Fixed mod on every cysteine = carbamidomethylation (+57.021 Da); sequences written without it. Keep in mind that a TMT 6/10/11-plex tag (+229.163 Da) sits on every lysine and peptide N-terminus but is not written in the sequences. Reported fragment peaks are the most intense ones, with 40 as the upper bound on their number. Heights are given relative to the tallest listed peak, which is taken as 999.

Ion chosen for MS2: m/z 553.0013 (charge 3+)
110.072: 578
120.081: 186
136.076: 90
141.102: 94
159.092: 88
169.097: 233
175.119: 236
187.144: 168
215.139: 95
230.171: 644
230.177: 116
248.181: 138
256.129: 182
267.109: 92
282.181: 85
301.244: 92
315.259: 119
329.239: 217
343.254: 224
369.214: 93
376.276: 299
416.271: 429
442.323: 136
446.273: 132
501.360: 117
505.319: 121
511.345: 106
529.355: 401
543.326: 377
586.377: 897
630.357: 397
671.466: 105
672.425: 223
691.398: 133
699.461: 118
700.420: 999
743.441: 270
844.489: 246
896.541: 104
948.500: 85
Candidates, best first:
1. VSIGNITLSPAISR (confident, 99%)
Mods: only the fixed ones | Calculated mass: 1655.9773 Da | Mass error: +2.9 ppm | Cleavages seen: 11 of 13 | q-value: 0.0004 | Source protein: F-BAR domain only protein 2 (FCHO2, Q0JRZ9) | Protein's organism: Homo sapiens | Order not fixed by the main ion series: A11-S13
Annotated peaks: 175.119 y1, 446.273 y4, 543.326 y5, 630.357 y6, 743.441 y7, 844.489 y8, 329.239 b1, 416.271 b2, 529.355 b3, 586.377 b4, 700.420 b5, 511.345 b3-H2O, 896.541 b7-H2O, 301.244 a1, 501.360 a3, 672.425 a5, 141.102 PA-CO internal, 169.097 PA internal, 187.144 IT-CO internal, 215.139 IT internal, 256.129 SPA internal, 282.181 PAI internal, 369.214 LSPA internal, 230.171 whole tag

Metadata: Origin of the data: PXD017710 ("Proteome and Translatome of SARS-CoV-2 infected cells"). This sample is of Homo sapiens origin. Sample conditions: run type: fraction series; material: cells; fraction: 8. The digest was prepared with trypsin. Instrument used: Q Exactive HF. Fragmentation used: HCD.